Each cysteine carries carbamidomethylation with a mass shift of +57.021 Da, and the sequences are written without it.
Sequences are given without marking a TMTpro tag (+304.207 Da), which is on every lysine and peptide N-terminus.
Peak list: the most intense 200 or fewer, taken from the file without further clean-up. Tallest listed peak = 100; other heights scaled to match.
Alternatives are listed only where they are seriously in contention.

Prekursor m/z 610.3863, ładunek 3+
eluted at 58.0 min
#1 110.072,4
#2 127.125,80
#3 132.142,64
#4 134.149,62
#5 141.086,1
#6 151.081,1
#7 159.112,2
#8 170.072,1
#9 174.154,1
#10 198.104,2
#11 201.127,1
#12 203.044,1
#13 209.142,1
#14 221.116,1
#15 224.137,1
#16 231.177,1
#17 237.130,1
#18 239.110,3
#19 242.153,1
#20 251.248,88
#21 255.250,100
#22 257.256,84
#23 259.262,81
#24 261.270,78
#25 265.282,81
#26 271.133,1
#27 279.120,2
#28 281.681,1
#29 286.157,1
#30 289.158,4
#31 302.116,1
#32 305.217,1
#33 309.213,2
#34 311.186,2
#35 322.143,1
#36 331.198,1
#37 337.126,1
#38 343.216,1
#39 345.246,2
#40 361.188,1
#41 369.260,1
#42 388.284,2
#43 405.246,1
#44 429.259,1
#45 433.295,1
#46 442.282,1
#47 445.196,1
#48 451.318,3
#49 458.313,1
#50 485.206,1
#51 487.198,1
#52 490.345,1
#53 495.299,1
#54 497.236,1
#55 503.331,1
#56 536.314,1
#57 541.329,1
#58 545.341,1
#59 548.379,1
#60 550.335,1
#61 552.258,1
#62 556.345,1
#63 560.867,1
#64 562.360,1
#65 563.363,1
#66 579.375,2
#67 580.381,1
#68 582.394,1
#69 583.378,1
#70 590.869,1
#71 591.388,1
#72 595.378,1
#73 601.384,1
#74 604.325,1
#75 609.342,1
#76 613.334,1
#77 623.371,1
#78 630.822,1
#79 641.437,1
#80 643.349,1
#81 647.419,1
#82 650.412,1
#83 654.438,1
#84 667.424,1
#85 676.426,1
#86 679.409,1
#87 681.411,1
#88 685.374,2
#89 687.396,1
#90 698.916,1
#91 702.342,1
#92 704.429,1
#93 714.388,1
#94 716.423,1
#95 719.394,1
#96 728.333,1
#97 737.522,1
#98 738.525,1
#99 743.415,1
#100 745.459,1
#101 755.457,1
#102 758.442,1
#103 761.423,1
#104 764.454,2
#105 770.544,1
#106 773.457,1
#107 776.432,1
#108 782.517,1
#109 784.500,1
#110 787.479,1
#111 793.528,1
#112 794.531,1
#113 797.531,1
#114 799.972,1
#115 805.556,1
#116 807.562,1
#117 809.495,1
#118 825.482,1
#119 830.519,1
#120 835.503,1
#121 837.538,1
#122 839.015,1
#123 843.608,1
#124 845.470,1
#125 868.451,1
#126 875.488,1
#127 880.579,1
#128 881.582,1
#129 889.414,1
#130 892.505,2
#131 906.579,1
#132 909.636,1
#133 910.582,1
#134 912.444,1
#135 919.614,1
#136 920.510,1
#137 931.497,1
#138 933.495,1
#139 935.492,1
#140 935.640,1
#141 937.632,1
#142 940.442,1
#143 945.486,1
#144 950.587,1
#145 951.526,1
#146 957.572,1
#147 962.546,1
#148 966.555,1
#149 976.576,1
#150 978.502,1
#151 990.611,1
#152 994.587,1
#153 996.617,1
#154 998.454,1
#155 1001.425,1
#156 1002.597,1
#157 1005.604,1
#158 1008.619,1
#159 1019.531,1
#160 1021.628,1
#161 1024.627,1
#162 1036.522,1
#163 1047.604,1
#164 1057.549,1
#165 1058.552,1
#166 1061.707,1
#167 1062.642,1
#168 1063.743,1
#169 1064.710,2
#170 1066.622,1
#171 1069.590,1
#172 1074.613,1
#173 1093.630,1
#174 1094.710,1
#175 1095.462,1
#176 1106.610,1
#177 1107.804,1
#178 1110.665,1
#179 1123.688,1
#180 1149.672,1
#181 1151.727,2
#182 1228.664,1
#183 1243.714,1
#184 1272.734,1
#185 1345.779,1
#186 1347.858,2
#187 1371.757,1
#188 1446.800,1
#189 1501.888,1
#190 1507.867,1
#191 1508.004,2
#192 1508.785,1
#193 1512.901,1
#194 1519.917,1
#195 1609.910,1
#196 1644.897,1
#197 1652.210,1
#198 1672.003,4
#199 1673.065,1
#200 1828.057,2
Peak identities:
- 451.32: y1 +K
- 579.38: y2 +Q
- 650.41: y3 +A
- 764.45: y4 +N
- 892.51: y5 +Q
- 1005.60: y6 +L
- 369.26: b1 2+ +K
- 937.63: b3 +SL
- 281.68: y2-NH3 2+
- 875.49: y5-NH3
- 1074.61: y7-H2O
- 919.61: b3-H2O
- 909.64: a3
- 127.13: reporter ion
- 132.14: reporter ion
- 134.15: reporter ion
- 580.38: y2 13C
Call: KSLQNAQK, good, 90%
Theoretical neutral mass: 1828.1352 Da | Precursor error: +1.0 ppm | Bond coverage: 7 of 7 | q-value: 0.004 | Order not fixed by the main ion series: none

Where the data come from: Sample organism: Cricetulus griseus. Recorded for this sample: run type: fraction series; strain: CHO-K1 GS; material: cells; extract: tryptic peptides, high pH reversed-phase fraction; fraction: fraction 4. The protein sample was treated with trypsin for digestion. Instrument = timsTOF Pro.